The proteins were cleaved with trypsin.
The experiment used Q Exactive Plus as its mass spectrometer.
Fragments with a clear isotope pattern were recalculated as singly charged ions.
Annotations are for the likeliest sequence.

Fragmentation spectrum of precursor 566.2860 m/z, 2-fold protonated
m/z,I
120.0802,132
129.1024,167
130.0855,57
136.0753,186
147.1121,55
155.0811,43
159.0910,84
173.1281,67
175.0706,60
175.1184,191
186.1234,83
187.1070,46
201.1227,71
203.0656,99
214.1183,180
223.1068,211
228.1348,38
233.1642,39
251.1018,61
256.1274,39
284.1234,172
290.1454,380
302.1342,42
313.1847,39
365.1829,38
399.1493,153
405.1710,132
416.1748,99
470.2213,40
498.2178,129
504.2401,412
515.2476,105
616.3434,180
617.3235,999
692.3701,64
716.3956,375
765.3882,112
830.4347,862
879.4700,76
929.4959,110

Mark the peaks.
175.0706	a2
175.1184	y1
186.1234	int(VN-CO)
187.1070	int(SV)
203.0656	b2
214.1183	int(VN)
284.1234	b3-H2O
290.1454	y2
302.1342	b3
313.1847	int(VNV)
399.1493	b4-NH3
405.1710	y3
416.1748	b4
498.2178	b5-NH3
504.2401	y4
515.2476	b5
617.3235	y5
716.3956	y6
830.4347	y7
929.4959	y8

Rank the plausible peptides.
N[Deamidated]SVNVIVDDR - highly likely, 95%

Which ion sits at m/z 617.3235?
The peak at m/z 617.3235 is assigned to y5, which represents the last 5 residues (IVDDR), charge 1+.